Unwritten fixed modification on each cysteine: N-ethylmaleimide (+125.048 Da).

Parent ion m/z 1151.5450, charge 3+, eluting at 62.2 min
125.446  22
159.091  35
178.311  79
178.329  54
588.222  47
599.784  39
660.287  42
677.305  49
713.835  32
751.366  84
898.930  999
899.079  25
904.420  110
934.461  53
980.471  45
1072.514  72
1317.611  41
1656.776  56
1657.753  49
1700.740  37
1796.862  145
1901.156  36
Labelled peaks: 904.420 = y9; 1072.514 = y11; 1317.611 = y14; 751.366 = y16++; 1796.862 = y19; 898.930 = y19++; 934.461 = y20++; 677.305 = b6; 1656.776 = b18; 599.784 = y13-H2O++; 660.287 = b6-NH3; 159.091 = imm W
Best match: AYWQGAPNPAAASSAAAAPPTPSTGSPAPGSSGSAWR, probability 60%
Measured neutral mass: 3451.613 Da

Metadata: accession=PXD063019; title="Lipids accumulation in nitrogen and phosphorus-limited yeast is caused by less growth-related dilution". Organisms in this study: Yarrowia lipolytica and Rhodotorula toruloides. Sample details: strain: IFO0880; material: cells; method: label-free data-dependent acquisition, Orbitrap Fusion Lumos. Digestion of the proteins employed trypsin. The fragments were produced by HCD.